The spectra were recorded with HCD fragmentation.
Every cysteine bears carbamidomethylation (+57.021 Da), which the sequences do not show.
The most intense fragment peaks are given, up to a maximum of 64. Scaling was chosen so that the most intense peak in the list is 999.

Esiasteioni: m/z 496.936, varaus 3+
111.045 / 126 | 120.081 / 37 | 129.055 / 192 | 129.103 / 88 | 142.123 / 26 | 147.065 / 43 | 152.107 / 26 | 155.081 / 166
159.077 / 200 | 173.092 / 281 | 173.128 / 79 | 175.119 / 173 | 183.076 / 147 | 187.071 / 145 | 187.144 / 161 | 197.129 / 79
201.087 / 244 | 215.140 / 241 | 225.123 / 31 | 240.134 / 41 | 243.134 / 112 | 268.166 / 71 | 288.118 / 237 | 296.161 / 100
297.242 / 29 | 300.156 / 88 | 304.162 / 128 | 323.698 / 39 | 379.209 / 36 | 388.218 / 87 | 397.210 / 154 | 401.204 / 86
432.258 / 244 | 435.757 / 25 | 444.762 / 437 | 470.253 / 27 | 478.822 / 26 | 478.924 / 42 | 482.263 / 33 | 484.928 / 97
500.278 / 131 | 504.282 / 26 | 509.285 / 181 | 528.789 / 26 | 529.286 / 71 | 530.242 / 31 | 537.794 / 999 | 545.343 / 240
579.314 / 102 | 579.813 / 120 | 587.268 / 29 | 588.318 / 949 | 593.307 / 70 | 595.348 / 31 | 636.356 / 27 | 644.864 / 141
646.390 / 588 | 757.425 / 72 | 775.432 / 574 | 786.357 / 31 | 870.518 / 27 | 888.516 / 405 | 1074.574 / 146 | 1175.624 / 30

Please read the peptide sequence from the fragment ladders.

The precursor m/z of 496.936 at charge 3+ translates to a neutral mass of 1487.786 Da.

The y series goes from the C-terminus, and its starting value is water plus a proton (19.018):
y1 175.119: +156.101 = R
y2 304.162: +129.043 = E
y3 432.258: +128.096 = K
y4 545.343: +113.085 = L/I
y5 646.390: +101.047 = T
y6 775.432: +129.042 = E
y7 888.516: +113.084 = L/I
y9 1074.574: +186.058 = a gap that could be A + D, or E + G
y10 1175.624: +101.050 = T
The gap from the last y ion to the whole peptide (MH+) is 313.17, which corresponds to a gap that this step does not resolve

Partial sequence: [gap 313.17]T[gap 186.058]LETLKER. L = Leu or Ile.

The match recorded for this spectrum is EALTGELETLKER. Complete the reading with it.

- EAL: calculated 313.164, observed 313.17
- GE: calculated 186.064, observed 186.058
Calculated mass 1487.783 Da; observed 1487.786 Da.

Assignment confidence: 99%
Annotation: 175.119 (y1+), 304.162 (y2+), 432.258 (y3+), 545.343 (y4+), 646.390 (y5+), 323.698 (y5++), 775.432 (y6+), 388.218 (y6++), 888.516 (y7+), 444.762 (y7++), 509.285 (y8++), 1074.574 (y9+), 537.794 (y9++), 1175.624 (y10+), 588.318 (y10++), 644.864 (y11++), 201.087 (b2+), 757.425 (y6-H2O+), 435.757 (y7-H2O++), 500.278 (y8-H2O++), 528.789 (y9-H2O++), 579.314 (y10-H2O++), 183.076 (b2-H2O+), 296.161 (b3-H2O+), 397.210 (b4-H2O+), 173.092 (a2+), 159.077 (internal-TG), 187.071 (internal-GE), 187.144 (internal-LT-CO), 197.129 (internal-LT-H2O), 215.140 (internal-LT), 225.123 (internal-EL-H2O), 243.134 (internal-EL), 288.118 (internal-TGE), 300.156 (internal-GEL), 401.204 (internal-LTGE), 579.813 (y10-H2O++ isotope)